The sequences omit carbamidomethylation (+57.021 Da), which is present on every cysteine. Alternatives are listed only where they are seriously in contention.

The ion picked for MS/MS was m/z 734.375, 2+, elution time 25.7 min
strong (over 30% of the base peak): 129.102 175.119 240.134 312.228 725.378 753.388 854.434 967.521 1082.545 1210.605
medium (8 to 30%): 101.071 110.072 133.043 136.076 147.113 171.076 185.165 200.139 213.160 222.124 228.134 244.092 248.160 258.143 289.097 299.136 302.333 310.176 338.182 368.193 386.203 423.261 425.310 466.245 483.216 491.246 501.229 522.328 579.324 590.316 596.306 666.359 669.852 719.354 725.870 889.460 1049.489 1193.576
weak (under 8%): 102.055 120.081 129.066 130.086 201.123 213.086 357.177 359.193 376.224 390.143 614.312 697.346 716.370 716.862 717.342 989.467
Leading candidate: EKQDLTSSIGAYR
Confidence: secure
Runners-up: -
Mods: none
Matched intensity: 53%
Cleavages seen: 11 of 12
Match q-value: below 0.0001
Organism: Giardia duodenalis
Residues whose order the peaks leave open: G10-A11
Fragment annotation: 854.434: y8, 240.134: b2-H2O, 1082.545: y10, 1210.605: y11, 753.388: y7, 967.521: y9, 175.119: y1, 466.245: y4, 386.203: b3, 666.359: y6, 258.143: b2, 1193.576: y11-NH3, 483.216: b4-H2O, 368.193: b3-H2O, 596.306: b5-H2O, 101.071: Imm-Q, 501.229: b4, 136.076: Imm-Y, 669.852: y12^2, 338.182: y2, 244.092: internal-QD, 579.324: y5, 614.312: b5, 357.177: internal-QDL, 102.055: a1, 129.066: internal-GA, 201.123: internal-SI, 697.346: b6-H2O

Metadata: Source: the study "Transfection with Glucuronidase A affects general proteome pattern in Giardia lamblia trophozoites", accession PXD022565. organism=Giardia duodenalis assemblage B. Sample details: strain: WBC6; material: trophozoites; genotype: wild type (untransfected); medium: modified TYI-S-33. Cleaved with trypsin. MS instrument: Q Exactive HF | fragmentation: HCD.